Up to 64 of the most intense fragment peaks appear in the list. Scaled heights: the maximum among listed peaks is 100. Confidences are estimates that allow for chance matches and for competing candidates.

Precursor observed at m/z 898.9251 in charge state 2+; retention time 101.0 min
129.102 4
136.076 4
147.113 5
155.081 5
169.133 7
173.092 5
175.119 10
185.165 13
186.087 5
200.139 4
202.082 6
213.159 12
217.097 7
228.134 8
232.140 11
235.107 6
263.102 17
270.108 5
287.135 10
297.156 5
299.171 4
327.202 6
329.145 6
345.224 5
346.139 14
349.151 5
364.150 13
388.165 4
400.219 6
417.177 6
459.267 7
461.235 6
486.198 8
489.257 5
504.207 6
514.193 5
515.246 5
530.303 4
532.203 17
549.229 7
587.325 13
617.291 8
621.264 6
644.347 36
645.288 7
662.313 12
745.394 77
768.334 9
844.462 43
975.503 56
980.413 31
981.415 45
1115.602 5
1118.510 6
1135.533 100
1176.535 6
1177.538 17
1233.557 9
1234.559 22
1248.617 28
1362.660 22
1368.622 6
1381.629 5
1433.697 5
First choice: FDTANLC(cam)MVTGGANLGR
Confidence in the match: 99%
Modifications: carbamidomethylation on C7
Monoisotopic mass: 1795.8345 Da
Precursor error: +0.6 ppm
Explained intensity: 67%
Bond coverage: 15 of 16
Source protein: Ribosomal protein S4 X-linked (rps4x, A0A8P4GPS9)
Precursor neutral mass: 1795.836 Da
Peak annotations: 1135.533 = y11, 745.394 = y8, 975.503 = y10, 844.462 = y9, 644.347 = y7, 1248.617 = y12, 1362.660 = y13, 263.102 = b2, 532.203 = b5-NH3, 346.139 = b3-H2O, 364.150 = b3, 587.325 = y6, 662.313 = b6, 232.140 = y2, 287.135 = int TAN, 175.119 = y1, 228.134 = int NL, 459.267 = y4, 549.229 = b5, 645.288 = b6-NH3, 417.177 = b4-H2O, 400.219 = int TANL, 1118.510 = y11-NH3, 235.107 = a2, 1433.697 = y14, 173.092 = int TA, 186.087 = int AN, 345.224 = y3, 155.081 = int TA-H2O, 530.303 = y5, 200.139 = int NL-CO, 388.165 = int NLC(cam), 299.171 = int ANL

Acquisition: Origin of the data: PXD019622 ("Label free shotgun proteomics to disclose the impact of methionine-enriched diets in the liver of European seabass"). In terms of species, the sample is from Dicentrarchus labrax. Experimental condition: material: liver; time: 85 days of feeding. Digested with trypsin. Spectrometer: Q Exactive.